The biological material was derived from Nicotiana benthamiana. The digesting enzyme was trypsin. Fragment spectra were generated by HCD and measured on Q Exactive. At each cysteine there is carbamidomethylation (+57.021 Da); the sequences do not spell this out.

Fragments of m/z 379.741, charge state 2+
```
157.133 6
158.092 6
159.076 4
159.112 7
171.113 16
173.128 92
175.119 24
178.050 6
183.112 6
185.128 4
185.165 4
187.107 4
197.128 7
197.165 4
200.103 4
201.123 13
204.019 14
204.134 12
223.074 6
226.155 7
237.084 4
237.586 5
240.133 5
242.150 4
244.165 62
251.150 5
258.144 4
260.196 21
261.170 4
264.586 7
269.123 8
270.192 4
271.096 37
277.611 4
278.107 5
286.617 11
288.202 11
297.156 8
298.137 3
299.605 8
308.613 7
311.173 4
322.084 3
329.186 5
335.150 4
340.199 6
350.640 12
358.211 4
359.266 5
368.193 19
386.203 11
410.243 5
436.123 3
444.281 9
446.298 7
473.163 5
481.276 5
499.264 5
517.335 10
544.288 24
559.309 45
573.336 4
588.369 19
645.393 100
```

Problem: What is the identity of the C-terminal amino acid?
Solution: Lysine, i.e. K.

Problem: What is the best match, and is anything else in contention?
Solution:
1) IGAASVIK, 0.99

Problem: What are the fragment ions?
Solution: y7 (645.393) | y2 (260.196) | y6 (588.369) | b2 (171.113) | y5 (517.335) | y4 (446.298) | internal-ASV-H2O (240.133) | b6-H2O (481.276) | y3 (359.266) | b3 (242.150) | internal-ASV (258.144) | internal-GAA (200.103)

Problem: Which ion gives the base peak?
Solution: Ion y7 is the peak at m/z 645.393: the last 7 residues (GAASVIK), charge 1+.